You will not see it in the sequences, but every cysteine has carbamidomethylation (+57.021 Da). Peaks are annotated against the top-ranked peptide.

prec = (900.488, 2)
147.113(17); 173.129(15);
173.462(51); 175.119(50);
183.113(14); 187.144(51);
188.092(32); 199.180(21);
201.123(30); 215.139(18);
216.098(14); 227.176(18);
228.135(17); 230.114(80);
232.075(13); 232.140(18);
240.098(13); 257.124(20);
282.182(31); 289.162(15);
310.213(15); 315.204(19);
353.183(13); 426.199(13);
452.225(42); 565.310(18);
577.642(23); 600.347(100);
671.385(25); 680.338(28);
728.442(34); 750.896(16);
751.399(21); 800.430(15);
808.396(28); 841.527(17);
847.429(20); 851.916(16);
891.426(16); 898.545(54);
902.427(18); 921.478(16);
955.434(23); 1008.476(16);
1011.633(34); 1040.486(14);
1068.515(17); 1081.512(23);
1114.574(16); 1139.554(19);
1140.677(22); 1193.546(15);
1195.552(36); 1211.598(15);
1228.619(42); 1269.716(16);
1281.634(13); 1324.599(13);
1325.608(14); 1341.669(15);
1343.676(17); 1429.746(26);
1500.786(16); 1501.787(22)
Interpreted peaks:
175.12  y1 +R
232.14  y2 +G
600.35  y6
728.44  y7 +K
841.53  y8 +I
898.55  y9 +G
1011.63  y10 +L
1140.68  y11 +E
1269.72  y12 +E
1429.75  y13 +C
1500.79  y14 +A
750.90  y14²⁺
800.43  y15²⁺ +V
201.12  b2 +VT
902.43  b8
183.11  b2-H2O
282.18  b3-H2O
173.13  a2
751.40  y14²⁺+i
1501.79  y14+i
Sequence: VTVACEELGIKPGTIGR
Conf.: 0.99
Not ruled out: none close
Mods: only the fixed ones | Explained intensity: 37% | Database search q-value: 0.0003 | Residues whose order the peaks leave open: V1-T2, P12-I15

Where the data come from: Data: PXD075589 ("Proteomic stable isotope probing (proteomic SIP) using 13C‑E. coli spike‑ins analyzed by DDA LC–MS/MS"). Sample details: organism: mouse gut microbiome with Escherichia coli spike-in; material: feces peptides spiked with E. coli peptides; treatment: 13C-labeled E. coli peptide spike-in; dose: 2 atom% 13C. The peptides come from proteins digested with trypsin. Instrument used: Orbitrap Fusion. Fragmentation used: HCD.